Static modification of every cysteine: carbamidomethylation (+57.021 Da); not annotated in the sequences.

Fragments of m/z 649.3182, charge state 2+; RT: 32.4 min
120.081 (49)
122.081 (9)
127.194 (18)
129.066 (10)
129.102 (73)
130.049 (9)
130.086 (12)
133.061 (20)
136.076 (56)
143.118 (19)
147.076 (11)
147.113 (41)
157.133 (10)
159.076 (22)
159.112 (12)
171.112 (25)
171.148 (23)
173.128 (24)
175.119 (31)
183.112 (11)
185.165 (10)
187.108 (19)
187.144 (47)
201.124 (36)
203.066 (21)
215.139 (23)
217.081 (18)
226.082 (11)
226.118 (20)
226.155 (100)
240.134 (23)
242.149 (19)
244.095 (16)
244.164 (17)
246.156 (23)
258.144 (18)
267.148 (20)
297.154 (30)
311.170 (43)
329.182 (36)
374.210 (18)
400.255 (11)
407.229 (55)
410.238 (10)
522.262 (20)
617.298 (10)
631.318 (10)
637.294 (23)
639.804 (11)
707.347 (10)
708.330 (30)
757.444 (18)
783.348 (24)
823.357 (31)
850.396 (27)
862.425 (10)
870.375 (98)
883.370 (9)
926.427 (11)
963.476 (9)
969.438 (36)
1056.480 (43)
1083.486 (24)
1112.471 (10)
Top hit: AGISVSAQNCYK
Probability: 99%
Modified residues: only the fixed ones
Calculated monoisotopic mass: 1296.6132 Da
Matched intensity: 34%
Backbone bonds with an ion: 6 of 11
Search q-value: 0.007
Order not fixed by the main ion series: A1-G2, A7-Y11
Annotated peaks:
870.375	y7
129.102	y1-18
136.076	Y immonium
311.170	b4-18
1056.480	y9
147.113	y1
969.438	y8
329.182	b4
783.348	y6
240.134	internal GIS-18
242.149	b3
258.144	internal GIS
130.086	y1-17
129.066	b2
410.238	b5-18

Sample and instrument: The digest was prepared with trypsin. The spectra were recorded with HCD fragmentation.